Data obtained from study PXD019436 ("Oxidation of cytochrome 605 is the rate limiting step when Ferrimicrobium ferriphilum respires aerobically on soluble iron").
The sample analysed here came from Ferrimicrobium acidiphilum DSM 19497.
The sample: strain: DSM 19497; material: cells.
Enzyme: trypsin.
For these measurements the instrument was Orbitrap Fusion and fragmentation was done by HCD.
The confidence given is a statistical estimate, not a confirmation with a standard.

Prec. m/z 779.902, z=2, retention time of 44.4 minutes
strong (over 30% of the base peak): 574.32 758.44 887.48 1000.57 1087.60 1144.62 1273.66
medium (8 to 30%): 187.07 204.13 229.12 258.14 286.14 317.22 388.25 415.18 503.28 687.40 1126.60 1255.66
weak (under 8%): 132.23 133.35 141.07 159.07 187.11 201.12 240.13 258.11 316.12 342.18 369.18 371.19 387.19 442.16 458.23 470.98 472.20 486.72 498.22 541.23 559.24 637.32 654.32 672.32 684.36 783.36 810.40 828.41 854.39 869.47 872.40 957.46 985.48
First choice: ADVQ[Deamidated]GSLEALADALGK
How sure: near certain
Other possibilities: n/a
Mods: deamidation on Q4 | Calculated mass: 1557.7886 Da | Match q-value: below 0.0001 | Source protein: Translation initiation factor IF-2 (infB, A0A0D8FYI4) | Species: Ferrimicrobium acidiphilum | Residues whose order the peaks leave open: A1-D2, G15-K16
Fragment ions:
204.13,y2
317.22,y3
388.25,y4
503.28,y5
574.32,y6
687.40,y7
758.44,y8
887.48,y9
1000.57,y10
1087.60,y11
1144.62,y12
1273.66,y13
187.07,b2
286.14,b3
415.18,b4
472.20,b5
559.24,b6
672.32,b7
872.40,b9
985.48,b10
187.11,y2-17
869.47,y9-18
1126.60,y12-18
1255.66,y13-18
541.23,b6-18
654.32,b7-18
783.36,b8-18
854.39,b9-18
159.07,a2
258.14,a3
387.19,a4
201.12,int SL
229.12,int VQ[Deamidated]